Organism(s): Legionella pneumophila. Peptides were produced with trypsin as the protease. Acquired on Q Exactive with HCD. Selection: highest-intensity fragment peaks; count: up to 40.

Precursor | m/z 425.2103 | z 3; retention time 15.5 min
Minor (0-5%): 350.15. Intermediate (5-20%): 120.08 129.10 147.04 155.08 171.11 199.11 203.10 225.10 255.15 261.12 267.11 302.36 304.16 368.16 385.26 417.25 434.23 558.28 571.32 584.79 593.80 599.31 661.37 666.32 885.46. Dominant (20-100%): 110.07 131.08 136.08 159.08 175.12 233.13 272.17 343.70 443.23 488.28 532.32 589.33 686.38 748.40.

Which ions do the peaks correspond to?
ion	m/z
imm. H	110.07
imm. F	120.08
a2	131.08
b2	159.08
y1	175.12
int. HS	225.10
y2-NH3	255.15
int. EH	267.11
y2	272.17
int. TEH-H2O	350.15
int. TEH	368.16
y3	385.26
y7-H2O++	434.23
y7++	443.23
y4	532.32
y9++	558.28
y10-H2O++	584.79
y10++	593.80
y5	661.37
y6	748.40
y7	885.46

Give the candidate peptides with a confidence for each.
SATEHSEFIPR
Posterior probability: 0.99